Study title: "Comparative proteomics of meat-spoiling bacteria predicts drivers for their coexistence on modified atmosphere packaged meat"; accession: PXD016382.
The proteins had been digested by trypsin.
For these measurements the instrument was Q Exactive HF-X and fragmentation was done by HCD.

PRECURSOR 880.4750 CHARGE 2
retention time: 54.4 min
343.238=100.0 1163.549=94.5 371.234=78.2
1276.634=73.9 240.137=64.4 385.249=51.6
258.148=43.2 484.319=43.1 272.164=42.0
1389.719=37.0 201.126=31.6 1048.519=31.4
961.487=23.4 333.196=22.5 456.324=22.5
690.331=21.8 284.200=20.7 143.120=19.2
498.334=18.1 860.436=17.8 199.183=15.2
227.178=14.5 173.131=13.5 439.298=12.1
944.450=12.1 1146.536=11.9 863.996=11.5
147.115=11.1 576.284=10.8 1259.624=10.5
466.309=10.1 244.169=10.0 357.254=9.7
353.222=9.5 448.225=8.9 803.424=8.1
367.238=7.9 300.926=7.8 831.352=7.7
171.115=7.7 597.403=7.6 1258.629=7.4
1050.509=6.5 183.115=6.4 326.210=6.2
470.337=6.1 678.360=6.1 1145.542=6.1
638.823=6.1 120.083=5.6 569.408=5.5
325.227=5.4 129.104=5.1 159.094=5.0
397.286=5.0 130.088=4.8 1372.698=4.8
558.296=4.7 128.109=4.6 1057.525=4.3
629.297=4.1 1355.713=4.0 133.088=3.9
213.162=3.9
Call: VTGIILN(deam)STGLNQDWK
Est. probability: 99%
Modified residues: deamidation on N7; Elemental formula: C78H126N20O26; Monoisotopic mass: 1758.9152 Da; Cleavages seen: 13 of 15
Fragment matches: y(1)-H2O 129.104, y(1)-NH3 130.088, int. GI-CO 143.120, y(1) 147.115, imm(W) 159.094, int. GI 171.115, a(2) 173.131, b(2)-H2O 183.115, int. II-CO 199.183, b(2) 201.126, int. II 227.178, b(3)-H2O 240.137, b(3) 258.148, int. TGI 272.164, int. GII 284.200, y(2) 333.196, a(4) 343.238, b(4)-H2O 353.222, b(4) 371.234, int. TGII 385.249, int. GIIL 397.286, y(3) 448.225, a(5) 456.324, b(5)-H2O 466.309, b(5) 484.319, a(6) 569.408, y(4) 576.284, b(6) 597.403, y(11) 2+ 638.823, y(5) 690.331, y(7) 860.436, y(8) 961.487, y(9) 1048.519, y(10)-H2O 1145.542, y(10) 1163.549, y(11)-H2O 1258.629, y(11)-H2O isotope 1259.624, y(11) 1276.634, y(12)-NH3 1372.698, y(12) 1389.719